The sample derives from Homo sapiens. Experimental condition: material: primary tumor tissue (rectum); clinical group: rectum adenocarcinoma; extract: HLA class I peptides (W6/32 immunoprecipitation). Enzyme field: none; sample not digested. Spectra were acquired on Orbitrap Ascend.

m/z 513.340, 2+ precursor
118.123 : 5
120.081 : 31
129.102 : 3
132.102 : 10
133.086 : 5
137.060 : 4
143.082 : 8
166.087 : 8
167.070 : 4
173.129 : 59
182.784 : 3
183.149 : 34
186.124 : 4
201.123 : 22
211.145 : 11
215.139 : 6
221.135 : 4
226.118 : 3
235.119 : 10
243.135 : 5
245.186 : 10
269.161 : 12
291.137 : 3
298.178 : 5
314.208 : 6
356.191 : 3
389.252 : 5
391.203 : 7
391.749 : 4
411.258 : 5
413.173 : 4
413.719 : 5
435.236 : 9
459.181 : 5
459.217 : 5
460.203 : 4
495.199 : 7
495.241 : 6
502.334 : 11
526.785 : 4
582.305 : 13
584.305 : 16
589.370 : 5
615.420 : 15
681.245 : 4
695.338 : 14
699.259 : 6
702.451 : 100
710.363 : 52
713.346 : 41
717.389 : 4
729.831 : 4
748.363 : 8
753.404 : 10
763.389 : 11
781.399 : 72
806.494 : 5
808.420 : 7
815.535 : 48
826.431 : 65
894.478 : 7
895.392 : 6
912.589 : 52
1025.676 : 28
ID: LPISLLTRL
Confidence: 99%
Chemical formula: C48H88N12O12; Theoretical neutral mass: 1024.6645 Da; Share of listed intensity explained: 35%; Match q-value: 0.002; Protein match: Serine/threonine-protein kinase 36 (STK36, Q9NRP7); Measured neutral mass: 1024.665 Da
Peak annotations:
y1: 132.102
a2: 183.149
b2: 211.145
int(PIS): 298.178
int(ISL): 314.208
y3: 389.252
b4: 411.258
y4: 502.334
y5: 615.420
y6: 702.451
y7: 815.535
y8: 912.589
parent: 1025.676